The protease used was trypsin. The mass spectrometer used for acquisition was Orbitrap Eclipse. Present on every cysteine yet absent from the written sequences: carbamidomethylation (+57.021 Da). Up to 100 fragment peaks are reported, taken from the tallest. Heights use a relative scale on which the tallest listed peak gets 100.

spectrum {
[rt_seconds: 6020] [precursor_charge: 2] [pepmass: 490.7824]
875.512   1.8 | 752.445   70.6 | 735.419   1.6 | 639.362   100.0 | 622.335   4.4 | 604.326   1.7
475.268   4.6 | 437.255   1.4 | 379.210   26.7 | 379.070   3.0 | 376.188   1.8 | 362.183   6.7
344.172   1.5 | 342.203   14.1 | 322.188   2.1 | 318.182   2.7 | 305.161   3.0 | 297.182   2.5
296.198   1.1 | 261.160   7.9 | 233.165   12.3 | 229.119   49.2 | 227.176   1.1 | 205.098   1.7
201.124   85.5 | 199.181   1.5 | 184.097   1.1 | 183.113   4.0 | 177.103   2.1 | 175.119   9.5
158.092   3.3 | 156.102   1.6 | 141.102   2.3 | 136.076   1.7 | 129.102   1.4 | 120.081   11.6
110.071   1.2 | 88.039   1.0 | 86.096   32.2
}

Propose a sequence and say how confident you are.
DLLFLGFR - firm, 99%

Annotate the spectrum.
86.096 (imm(L/I)) | 88.039 (a1) | 120.081 (imm(F)) | 158.092 (y1-NH3) | 175.119 (y1) | 177.103 (internal GF-CO) | 199.181 (internal LL-CO) | 201.124 (a2) | 205.098 (internal GF) | 227.176 (internal LL) | 229.119 (b2) | 233.165 (internal LF-CO) | 261.160 (internal LF) | 305.161 (y2-NH3) | 318.182 (internal FLG) | 322.188 (y2) | 342.203 (b3) | 362.183 (y3-NH3) | 379.210 (y3) | 475.268 (y4-NH3) | 622.335 (y5-NH3) | 639.362 (y5) | 735.419 (y6-NH3) | 752.445 (y6)

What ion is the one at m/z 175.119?
The ion at m/z 175.119 is y1, corresponding to the last residue (R), charge 1+.

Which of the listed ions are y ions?
y1, y2, y3, y5 and y6.

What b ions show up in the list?
b2 and b3.

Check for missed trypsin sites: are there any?
No.